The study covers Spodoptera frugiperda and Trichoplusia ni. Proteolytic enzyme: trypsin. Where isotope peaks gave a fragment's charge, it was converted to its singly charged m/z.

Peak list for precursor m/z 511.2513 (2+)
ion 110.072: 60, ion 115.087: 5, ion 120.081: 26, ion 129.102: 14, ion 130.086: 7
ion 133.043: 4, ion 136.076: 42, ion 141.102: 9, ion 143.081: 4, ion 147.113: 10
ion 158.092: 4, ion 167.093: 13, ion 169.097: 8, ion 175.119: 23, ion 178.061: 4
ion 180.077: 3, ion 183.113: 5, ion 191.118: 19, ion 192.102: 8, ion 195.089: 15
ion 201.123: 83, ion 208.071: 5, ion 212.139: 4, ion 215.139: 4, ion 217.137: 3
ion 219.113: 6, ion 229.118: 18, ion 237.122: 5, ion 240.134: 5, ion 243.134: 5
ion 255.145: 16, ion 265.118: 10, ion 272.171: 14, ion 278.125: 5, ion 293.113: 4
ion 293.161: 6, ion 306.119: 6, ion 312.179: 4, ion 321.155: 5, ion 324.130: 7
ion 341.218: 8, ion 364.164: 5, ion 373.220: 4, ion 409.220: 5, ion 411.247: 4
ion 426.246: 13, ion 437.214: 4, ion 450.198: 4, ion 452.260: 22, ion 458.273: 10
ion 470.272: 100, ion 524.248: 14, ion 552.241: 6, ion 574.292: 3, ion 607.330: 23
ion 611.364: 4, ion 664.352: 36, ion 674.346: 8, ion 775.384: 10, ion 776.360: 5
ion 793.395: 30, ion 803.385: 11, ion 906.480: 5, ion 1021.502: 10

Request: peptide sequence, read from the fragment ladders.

Since the precursor at m/z 511.2513 has charge 2+, its neutral mass is 1020.488 Da.

Beginning at water plus a proton (19.018), read the y ions from the C-terminus:
y1 175.119: +156.101 = R
y2 272.171: +97.052 = P
y3 373.220: +101.049 = T
y4 470.272: +97.052 = P
y5 607.330: +137.058 = H
y6 664.352: +57.022 = G
y7 793.395: +129.043 = E
y8 906.480: +113.085 = L/I
What is left from the last y ion to MH+: 115.02 = D

The b ladder begins at 1.007 (a proton) and is read from the N-terminus:
b2 229.118: +228.111 = a gap that could be D + L/I, or E + V, or M + P
b ion 552.241: +323.123 = a gap that could be H + W

The peptide comes out as DLEGHPTPR, calculated mass 1020.499 Da. Caveat: nothing in these steps tells L from I.

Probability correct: 90%
Peak assignments:
ion	m/z
y4	470.272
a2	201.123
H immonium	110.072
y6	664.352
y7	793.395
y5	607.330
y1	175.119
y4-H2O	452.260
b2	229.118
y2-NH3	255.145
int. GH	195.089
a5	524.248
y2	272.171
int. GH-CO	167.093
p	1021.502
y7-H2O	775.384
int. EGH	324.130
b5	552.241
int. EGH-H2O	306.119
int. LE	243.134
y8	906.480
y7-NH3	776.360
int. LEGH	437.214
y3	373.220
y1-NH3	158.092
int. LE-CO	215.139